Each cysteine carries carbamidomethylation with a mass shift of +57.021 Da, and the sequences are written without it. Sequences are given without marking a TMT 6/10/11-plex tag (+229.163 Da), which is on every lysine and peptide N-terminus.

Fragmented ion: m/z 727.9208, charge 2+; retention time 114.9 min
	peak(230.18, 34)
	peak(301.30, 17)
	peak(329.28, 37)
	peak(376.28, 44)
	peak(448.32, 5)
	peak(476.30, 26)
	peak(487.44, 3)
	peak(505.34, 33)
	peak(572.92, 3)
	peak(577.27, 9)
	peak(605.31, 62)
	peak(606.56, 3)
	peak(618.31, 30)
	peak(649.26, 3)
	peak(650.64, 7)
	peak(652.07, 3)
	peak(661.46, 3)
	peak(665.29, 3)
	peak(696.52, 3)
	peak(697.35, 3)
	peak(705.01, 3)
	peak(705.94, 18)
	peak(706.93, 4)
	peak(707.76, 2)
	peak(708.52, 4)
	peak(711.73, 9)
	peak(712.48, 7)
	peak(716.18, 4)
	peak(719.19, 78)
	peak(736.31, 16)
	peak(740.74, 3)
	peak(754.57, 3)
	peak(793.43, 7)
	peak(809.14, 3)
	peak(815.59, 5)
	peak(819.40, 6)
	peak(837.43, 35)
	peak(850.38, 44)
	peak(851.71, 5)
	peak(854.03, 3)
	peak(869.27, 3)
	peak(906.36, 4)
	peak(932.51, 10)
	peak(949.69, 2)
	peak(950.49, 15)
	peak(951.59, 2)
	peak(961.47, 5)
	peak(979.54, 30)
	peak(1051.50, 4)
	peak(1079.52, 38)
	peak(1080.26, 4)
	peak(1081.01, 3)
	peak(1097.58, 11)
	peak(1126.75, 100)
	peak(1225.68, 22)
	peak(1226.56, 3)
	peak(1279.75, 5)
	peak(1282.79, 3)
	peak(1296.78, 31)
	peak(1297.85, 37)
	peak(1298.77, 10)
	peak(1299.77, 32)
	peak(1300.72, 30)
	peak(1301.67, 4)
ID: VFEMTLEK
Probability: 99%
Chemical formula: C61[13C]8H113N11[15N]2O18S
Calculated monoisotopic mass: 1453.8256 Da
Error: +1.0 ppm
Bond coverage: 7 of 7
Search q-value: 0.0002
Source protein: CRE-RME-8 protein (PAPYR_609, A0ABQ8UXX0)
Residues: 226-233
Taxon: Paratrimastix pyriformis
Measured neutral mass: 1453.827 Da
Residues the ladder does not order: none
Labelled peaks: y7+ = 1126.75 | precursor-H2O++ = 719.19 | b3+ = 605.31 | y5+ = 850.38 | y1+ = 376.28 | b7+ = 1079.52 | b1+ = 329.28 | b5+ = 837.43 | y2+ = 505.34 | y6+ = 979.54 | y3+ = 618.31 | b2+ = 476.30 | a1+ = 301.30 | b4+ = 736.31 | b6+ = 950.49 | b6-H2O+ = 932.51 | a3+ = 577.27 | b5-H2O+ = 819.40 | y6-H2O+ = 961.47 | a2+ = 448.32 | a7+ = 1051.50 | b6+ isotope = 951.59

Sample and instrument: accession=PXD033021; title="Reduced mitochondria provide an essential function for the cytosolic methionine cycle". The analysed material came from Paratrimastix pyriformis. Recorded for this sample: material: cells; tmt channels: differential centrifugation subcellular fractions (LOPIT). Digestion enzyme: trypsin. MS/MS on Orbitrap Fusion, fragmentation by CID. Fragments were measured at unit resolution, so match them within 0.5 m/z.